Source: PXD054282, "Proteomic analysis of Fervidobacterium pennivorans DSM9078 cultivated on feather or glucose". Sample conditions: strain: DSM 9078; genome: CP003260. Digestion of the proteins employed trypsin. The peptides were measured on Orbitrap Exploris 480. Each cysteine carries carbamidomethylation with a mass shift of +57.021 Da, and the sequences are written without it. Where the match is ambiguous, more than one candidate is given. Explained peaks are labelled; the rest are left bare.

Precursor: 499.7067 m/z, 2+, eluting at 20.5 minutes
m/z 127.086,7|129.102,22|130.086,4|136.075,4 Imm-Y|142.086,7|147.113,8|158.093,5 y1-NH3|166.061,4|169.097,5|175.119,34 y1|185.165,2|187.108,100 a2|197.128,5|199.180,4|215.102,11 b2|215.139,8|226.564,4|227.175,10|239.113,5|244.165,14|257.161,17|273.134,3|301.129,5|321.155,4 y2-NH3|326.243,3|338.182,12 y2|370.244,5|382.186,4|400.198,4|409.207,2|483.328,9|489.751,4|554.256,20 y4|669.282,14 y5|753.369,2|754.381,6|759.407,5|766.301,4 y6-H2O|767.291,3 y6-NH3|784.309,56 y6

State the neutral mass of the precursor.
997.399 Da, the result of (m/z minus 1.00728) times 2.

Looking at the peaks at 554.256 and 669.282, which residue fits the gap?
The gap comes to 115.026. The residue that fits is aspartate (D), residue mass 115.027.

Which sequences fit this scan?
DVDDSEYR (99%)

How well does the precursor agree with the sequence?
The deviation from the calculated m/z of 499.7067 is 0.0 ppm.